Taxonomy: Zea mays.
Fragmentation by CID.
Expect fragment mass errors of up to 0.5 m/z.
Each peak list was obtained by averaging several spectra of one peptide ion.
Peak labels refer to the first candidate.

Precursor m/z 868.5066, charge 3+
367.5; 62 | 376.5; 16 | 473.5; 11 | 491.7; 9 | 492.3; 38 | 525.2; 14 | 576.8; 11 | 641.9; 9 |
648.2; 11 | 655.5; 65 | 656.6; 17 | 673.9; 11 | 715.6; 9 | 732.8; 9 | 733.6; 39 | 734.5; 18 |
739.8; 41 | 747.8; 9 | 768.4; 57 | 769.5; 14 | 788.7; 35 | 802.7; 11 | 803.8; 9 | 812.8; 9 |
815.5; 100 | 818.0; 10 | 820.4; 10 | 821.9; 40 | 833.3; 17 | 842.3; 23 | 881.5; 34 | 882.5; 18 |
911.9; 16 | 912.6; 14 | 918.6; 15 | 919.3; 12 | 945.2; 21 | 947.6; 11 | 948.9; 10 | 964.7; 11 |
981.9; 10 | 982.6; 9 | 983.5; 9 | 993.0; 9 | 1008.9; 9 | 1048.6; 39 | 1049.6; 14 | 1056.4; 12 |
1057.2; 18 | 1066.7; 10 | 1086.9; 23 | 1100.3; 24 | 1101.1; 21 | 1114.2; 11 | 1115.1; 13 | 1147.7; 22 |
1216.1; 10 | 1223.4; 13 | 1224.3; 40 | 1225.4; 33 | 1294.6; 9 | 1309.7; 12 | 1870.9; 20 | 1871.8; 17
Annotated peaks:
* 733.6 = y2
* 367.5 = y2++
* 947.6 = y4
* 1048.6 = y5
* 1147.7 = y6
* 648.2 = y7++
* 747.8 = y9++
* 918.6 = y12++
* 1056.4 = y14++
* 1114.2 = y15++
* 492.3 = b2
* 768.4 = b4
* 881.5 = b5
* 982.6 = b6
* 1309.7 = b9
* 655.5 = b9++
* 1870.9 = b14
* 715.6 = y2-H2O
* 802.7 = y10-H2O++
* 734.5 = y2 isotope
* 769.5 = b4 isotope
* 882.5 = b5 isotope
* 1049.6 = y5 isotope
* 1871.8 = b14 isotope
Suggested sequence: (+229.16)-FDYILTQQAFVTVDK(+229.16)K(+229.16)
Certainty: 0.99
Elemental formula: C114[13C]12H198N23[15N]3O32
Calculated monoisotopic mass: 2602.4979 Da
Share of listed intensity explained: 44%
Bond coverage: 11 of 15
Order not fixed by the main ion series: Y3-I4, Q8-A9, V13-D14